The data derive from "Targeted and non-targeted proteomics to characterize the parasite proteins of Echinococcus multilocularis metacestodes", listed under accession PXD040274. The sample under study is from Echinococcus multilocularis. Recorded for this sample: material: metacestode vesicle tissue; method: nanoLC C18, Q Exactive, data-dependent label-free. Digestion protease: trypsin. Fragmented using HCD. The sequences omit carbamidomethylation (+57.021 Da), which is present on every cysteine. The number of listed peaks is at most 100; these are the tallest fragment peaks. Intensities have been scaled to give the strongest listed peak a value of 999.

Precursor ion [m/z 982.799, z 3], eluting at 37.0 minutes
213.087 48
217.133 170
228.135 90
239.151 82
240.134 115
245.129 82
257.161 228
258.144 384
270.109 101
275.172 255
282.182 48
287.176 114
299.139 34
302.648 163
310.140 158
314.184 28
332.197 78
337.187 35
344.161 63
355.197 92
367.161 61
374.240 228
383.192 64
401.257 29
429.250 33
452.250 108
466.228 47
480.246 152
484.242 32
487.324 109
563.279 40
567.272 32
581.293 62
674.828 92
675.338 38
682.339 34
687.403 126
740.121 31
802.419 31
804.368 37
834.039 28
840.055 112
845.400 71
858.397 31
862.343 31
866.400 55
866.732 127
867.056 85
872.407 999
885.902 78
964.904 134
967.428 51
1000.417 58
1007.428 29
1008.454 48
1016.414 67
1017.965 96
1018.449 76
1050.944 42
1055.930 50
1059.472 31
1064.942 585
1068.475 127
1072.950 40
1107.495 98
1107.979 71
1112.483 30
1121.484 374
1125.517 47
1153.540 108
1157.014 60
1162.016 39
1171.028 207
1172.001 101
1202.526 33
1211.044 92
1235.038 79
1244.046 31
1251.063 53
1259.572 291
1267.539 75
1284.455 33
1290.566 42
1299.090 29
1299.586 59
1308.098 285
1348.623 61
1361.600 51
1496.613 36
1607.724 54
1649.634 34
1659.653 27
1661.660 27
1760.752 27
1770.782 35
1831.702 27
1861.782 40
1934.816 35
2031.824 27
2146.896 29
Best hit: LAFPPDGLTTYYSGDCTREDAEIVQK
ID confidence: 99%
Other possibilities: -
Calculated mass: 2945.3753 Da
Share of listed intensity explained: 54%
Bonds covered: 16 of 25
Protein: Dipeptidyl peptidase 3 (EmuJ_001028100, A0A068YK72)
Residues: 157-182
Organism: Echinococcus multilocularis
Stretches of unproven order: L1-F3, G7-L8, S13-D15, C16-R18, A21-E22, Q25-K26
Peaks accounted for: {"y2-H2O": 257.161, "y2-NH3": 258.144, "internal-PDG": 270.109, "y2": 275.172, "internal-PPD": 310.140, "b3-H2O": 314.184, "b3": 332.197, "internal-PPDG": 367.161, "y3": 374.240, "internal-PDGL": 383.192, "a4": 401.257, "b4": 429.250, "internal-PPDGL": 480.246, "internal-PDGLT": 484.242, "y4": 487.324, "internal-PPDGLT": 581.293, "y11 2+": 674.828, "y6": 687.403, "y7": 802.419, "y14 2+": 804.368, "y23 3+": 872.407, "y15 2+": 885.902, "y16 2+": 967.428, "b18 2+": 1008.454, "y17 2+": 1017.965, "y18-H2O 2+": 1059.472, "y18 2+": 1068.475, "b20-H2O 2+": 1121.484, "y20 2+": 1153.540, "b21-H2O 2+": 1157.014, "y21-NH3 2+": 1202.526, "y21 2+": 1211.044, "y22-NH3 2+": 1251.063, "y22 2+": 1259.572, "y23-H2O 2+": 1299.090, "y23-NH3 2+": 1299.586, "y23 2+": 1308.098, "y14": 1607.724, "y15": 1770.782}